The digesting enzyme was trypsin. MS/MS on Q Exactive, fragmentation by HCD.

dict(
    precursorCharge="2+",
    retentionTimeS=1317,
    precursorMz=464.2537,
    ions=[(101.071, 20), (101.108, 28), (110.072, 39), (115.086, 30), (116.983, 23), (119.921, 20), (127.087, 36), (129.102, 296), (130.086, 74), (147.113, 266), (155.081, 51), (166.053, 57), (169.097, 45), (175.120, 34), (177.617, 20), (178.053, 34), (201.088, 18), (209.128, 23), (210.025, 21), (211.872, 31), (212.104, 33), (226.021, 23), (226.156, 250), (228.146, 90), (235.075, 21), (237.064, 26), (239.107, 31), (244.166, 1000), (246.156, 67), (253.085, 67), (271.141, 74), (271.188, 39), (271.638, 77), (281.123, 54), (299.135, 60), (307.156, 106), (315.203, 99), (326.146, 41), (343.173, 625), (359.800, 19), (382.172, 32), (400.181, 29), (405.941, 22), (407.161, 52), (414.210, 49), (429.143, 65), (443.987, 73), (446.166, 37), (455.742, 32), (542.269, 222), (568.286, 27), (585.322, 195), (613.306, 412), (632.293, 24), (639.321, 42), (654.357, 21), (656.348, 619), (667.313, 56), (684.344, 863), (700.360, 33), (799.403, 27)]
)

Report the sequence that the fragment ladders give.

The neutral mass of the precursor (m/z 464.2537, 2+) is 926.493 Da.

y-ion series, C-terminus onward, starting at 19.018 (water plus a proton):
y1 147.113: +128.095 = K
y2 244.166: +97.053 = P
y3 315.203: +71.037 = A
y 700.360: +385.157 = an unresolved gap
Delta mass, final y ion to intact peptide (MH+): 227.14 = possibly A + R, or L/I + N, or Q + V

Starting from a proton (1.007), the b series reads from the N-terminus:
b2 228.146: +227.139 = possibly A + R, or L/I + N, or Q + V
b3 343.173: +115.027 = a mass that would fit D
b4 414.210: +71.037 = A
b5 542.269: +128.059 = Q
b6 613.306: +71.037 = A
b7 684.344: +71.038 = A
MH+ - H2O - last b ion: 225.15 = possibly K + P

So far the sequence reads [227.139][115.027]AQAAPK, with masses in place of the unread parts.

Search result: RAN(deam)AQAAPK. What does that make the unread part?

Gap 227.139 -> RA (227.138)
Gap 115.027 -> N(deam) (115.027)
Whole peptide: calculated 926.493 Da, measured 926.493.

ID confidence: 0.99
Fragment matches: 147.11 -> y1, 244.17 -> y2, 315.20 -> y3, 700.36 -> y7, 228.15 -> b2, 343.17 -> b3, 414.21 -> b4, 542.27 -> b5, 271.64 -> b5²⁺, 613.31 -> b6, 307.16 -> b6²⁺, 684.34 -> b7, 129.10 -> y1-H2O, 130.09 -> y1-NH3, 226.16 -> y2-H2O, 326.15 -> b3-NH3, 667.31 -> b7-NH3, 656.35 -> a7, 455.74 -> precursor-NH3²⁺, 169.10 -> int AP, 271.14 -> int AQA, 101.07 -> immonium Q, 101.11 -> immonium K